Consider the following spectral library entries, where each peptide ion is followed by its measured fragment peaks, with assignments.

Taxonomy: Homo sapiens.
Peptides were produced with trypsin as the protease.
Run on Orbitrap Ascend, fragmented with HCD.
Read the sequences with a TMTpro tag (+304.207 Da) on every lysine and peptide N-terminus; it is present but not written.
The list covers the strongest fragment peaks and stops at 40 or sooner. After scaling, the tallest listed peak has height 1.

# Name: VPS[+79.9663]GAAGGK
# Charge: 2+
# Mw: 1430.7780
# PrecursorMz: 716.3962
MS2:
1271.650: 0.034
1179.686: 0.107
1178.685: 0.101
1176.681: 0.070
1173.668: 0.127
1172.679: 0.059
1104.646: 0.040
1029.603: 0.037
1028.506: 0.093 (y8)
948.542: 0.122
930.532: 0.740 (y8-H3PO4)
861.475: 0.466
833.476: 0.060 (y7-H3PO4)
806.746: 0.030
764.458: 0.067 (y6)
676.412: 0.179
667.409: 0.652 (p-H3PO4++)
658.403: 0.043
645.398: 0.046
636.401: 0.115 (y4)
570.354: 0.070 (b3-H3PO4)
565.361: 0.096 (y3)
508.341: 0.044 (y2)
465.769: 0.030 (y8-H3PO4++)
433.688: 0.029
404.283: 1.000 (b1)
388.286: 0.044
376.288: 0.302 (a1)
305.214: 0.143 (whole tag)
304.928: 0.029
304.229: 0.030
294.886: 0.033
248.193: 0.030
230.170: 0.080
229.843: 0.030
201.525: 0.029
189.651: 0.029
169.121: 0.028
135.692: 0.026
121.307: 0.026
$$$$
ID confidence: very high